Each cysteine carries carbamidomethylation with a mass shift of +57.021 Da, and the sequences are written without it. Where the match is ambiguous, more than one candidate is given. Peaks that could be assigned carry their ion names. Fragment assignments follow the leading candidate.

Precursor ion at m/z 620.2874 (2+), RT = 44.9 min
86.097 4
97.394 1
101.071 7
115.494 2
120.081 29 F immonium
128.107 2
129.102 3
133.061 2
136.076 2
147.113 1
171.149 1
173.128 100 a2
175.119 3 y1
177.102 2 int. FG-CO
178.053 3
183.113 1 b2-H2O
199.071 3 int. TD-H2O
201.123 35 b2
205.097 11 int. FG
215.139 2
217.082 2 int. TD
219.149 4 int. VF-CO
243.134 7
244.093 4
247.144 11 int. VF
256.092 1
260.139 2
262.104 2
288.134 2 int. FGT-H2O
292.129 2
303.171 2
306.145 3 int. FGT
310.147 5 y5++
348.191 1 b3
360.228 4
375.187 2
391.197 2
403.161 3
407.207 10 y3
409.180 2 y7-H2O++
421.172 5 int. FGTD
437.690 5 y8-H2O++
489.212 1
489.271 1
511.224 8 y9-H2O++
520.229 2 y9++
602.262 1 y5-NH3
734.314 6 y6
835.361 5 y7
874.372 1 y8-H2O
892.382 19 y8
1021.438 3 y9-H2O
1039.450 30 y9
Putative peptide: TVFGTDPDMTR
Match probability: 0.99
Monoisotopic mass: 1238.5601 Da | Explained intensity: 83% | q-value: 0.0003

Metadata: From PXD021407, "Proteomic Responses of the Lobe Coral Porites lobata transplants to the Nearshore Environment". Material from Porites lobata was analysed. Recorded for this sample: material: coral fragment; extract: host S9 post-mitochondrial protein fraction, tryptic digest. Cleaved with trypsin. Recorded with HCD fragmentation (instrument: Q Exactive).